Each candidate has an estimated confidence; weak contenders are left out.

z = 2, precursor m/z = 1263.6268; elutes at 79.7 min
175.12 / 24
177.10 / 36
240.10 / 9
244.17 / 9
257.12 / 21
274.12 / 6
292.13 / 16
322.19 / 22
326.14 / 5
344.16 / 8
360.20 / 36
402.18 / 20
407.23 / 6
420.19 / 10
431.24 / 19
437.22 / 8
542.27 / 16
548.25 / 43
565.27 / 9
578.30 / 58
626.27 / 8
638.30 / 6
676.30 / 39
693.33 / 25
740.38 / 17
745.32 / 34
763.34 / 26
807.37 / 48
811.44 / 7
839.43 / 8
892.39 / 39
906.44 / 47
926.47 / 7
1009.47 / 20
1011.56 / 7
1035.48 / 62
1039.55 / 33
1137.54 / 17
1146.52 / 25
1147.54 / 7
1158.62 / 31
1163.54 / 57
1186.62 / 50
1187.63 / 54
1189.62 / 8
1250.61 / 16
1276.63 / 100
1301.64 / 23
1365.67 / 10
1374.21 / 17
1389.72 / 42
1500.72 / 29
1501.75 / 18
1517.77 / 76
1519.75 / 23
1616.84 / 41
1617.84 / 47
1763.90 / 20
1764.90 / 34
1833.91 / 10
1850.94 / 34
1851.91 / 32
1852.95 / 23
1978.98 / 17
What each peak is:
ion	m/z
y1	175.12
y3	360.20
y4	431.24
y5	578.30
y6	693.33
y7	807.37
y8	906.44
y9	1035.48
y10	1163.54
y11	1276.63
y12	1389.72
y13	1517.77
y14	1616.84
y15	1763.90
y16	1850.94
y17	1978.98
b2	292.13
b3	420.19
b4	548.25
b5	676.30
b6	763.34
b8	1009.47
b9	1137.54
b10	1250.61
b15	1833.91
y10-NH3	1146.52
b2-H2O	274.12
b3-H2O	402.18
b6-H2O	745.32
b7-H2O	892.39
a1	177.10
internal QQ	257.12
internal SQQ-H2O	326.14
internal SQQ	344.16
y14 iso1	1617.84
y15 iso1	1764.90
Rank 1: (+57.02)-FSQQQSFVQILQEVNDFAGQR
How sure: 60%
Other candidates: something unlisted, 40%
Neutral mass: 2525.239 Da

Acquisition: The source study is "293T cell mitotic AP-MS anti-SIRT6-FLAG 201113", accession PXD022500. Taxon: Homo sapiens. Experimental condition: strain: HEK293T; material: cells; treatment: paclitaxel (mitotic arrest); time: mitosis; medium: DMEM with 10% fetal bovine serum; extract: anti-FLAG immunoprecipitation, in-gel digest. The digest was prepared with trypsin. Instrument: Q Exactive HF (fragmentation by HCD).